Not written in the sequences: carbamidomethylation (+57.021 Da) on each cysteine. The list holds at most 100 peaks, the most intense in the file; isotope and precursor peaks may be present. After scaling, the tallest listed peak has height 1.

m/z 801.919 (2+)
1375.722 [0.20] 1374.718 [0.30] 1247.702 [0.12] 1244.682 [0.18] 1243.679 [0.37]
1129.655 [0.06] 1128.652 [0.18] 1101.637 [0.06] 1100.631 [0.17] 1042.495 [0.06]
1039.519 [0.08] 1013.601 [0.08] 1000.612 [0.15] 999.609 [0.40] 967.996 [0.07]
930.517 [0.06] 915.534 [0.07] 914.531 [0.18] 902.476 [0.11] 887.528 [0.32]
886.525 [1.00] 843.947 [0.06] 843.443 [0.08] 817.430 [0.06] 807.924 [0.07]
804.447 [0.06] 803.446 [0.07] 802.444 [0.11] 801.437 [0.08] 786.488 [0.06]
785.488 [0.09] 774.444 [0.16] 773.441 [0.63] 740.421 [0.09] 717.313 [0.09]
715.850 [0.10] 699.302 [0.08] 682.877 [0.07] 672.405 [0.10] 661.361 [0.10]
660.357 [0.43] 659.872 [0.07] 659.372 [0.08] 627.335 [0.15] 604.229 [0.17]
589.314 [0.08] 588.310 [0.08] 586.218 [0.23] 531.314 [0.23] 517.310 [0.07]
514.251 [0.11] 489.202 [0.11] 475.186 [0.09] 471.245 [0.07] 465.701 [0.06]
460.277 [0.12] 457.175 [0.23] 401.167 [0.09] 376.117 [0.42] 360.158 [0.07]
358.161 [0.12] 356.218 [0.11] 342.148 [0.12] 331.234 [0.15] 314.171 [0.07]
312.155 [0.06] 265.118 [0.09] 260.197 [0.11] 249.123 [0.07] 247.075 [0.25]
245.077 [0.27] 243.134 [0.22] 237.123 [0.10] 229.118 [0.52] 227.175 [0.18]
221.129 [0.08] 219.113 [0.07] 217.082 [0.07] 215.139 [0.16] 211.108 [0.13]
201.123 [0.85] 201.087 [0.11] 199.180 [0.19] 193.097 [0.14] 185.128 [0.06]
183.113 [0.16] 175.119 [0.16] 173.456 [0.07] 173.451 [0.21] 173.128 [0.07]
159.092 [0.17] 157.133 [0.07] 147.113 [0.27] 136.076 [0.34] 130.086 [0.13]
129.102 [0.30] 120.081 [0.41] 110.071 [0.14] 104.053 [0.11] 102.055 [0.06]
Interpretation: EVMDEILIEAEAIK, probability 0.99
Elemental formula: C70H119N15O25S
Intensity explained: 68%
From protein: Phosphate acetyltransferase (pta, A0AA86DY27)
Residues: 149-162
Organism: Sulfurospirillum multivorans
Order not shown by the fragments: E1-V2
Ions assigned:
886.525	y8
201.123	a2
773.441	y7
229.118	b2
660.357	y6
376.117	MDE internal
999.609	y9
1243.679	y11
887.528	y8 M+1
129.102	y1-18
1374.718	y12
245.077	DE internal
147.113	y1
247.075	MD internal
531.314	y5
586.218	b5-18
457.175	b4-18
243.134	EI internal
1375.722	y12 M+1
199.180	IL-28 internal
227.175	IL internal
1244.682	y11 M+1
1128.652	y10
604.229	b5
774.444	y7 M+1
215.139	EI-28 internal
331.234	y3
1000.612	y9 M+1
211.108	b2-18
130.086	y1-17
460.277	y4
358.161	DEI internal
342.148	b3-18
489.202	MDEI internal
260.197	y2
201.087	EA internal
104.053	imm. M
356.218	EIL internal
661.361	y6 M+1
717.313	b6
401.167	EAEA internal
475.186	b4
699.302	b6-18
471.245	DEIL internal
157.133	AI-28 internal
314.171	IEA internal
360.158	b3
217.082	DE-28 internal
102.055	a1
1129.655	y10 M+1
185.128	AI internal

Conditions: Organisms in this study: Sulfurospirillum multivorans and Sulfurospirillum cavolei NBRC 109482. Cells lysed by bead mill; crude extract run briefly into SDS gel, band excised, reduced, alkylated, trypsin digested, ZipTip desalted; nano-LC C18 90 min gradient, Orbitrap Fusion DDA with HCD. Sample details: material: cells; extract: crude extract, short SDS gel cleanup. Enzyme: trypsin. These are HCD spectra acquired on Orbitrap Fusion.